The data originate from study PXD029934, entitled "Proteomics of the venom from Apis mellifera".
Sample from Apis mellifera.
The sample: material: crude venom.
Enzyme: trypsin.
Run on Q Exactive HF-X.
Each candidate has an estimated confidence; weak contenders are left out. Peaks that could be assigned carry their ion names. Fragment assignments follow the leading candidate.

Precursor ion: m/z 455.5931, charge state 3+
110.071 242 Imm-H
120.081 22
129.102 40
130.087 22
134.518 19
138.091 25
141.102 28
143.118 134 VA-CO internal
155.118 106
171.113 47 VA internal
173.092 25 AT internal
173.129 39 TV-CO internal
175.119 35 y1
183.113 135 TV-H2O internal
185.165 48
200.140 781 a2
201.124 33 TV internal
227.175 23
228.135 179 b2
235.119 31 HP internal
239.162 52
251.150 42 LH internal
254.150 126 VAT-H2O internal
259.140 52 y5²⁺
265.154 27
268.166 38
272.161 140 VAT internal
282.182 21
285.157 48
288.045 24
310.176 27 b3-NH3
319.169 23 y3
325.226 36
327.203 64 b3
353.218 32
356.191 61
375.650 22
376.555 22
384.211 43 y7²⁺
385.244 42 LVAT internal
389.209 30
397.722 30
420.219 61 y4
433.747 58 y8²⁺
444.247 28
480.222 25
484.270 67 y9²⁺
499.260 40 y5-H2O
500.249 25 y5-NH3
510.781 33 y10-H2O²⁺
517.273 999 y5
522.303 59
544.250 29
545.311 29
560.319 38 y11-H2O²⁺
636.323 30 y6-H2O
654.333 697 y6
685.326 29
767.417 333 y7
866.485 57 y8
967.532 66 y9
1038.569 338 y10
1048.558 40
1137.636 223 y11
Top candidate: NLVATVLHPTSGR
Posterior probability: 0.99
Modifications: none
Mass error: +0.2 ppm
Backbone bonds with an ion: 10 of 12
Protein match: Aldose 1-epimerase (552086, A0A7M7SS48)
Protein's organism: Apis mellifera
Observed mass: 1363.757 Da
Residues whose order the peaks leave open: N1-L2, S11-G12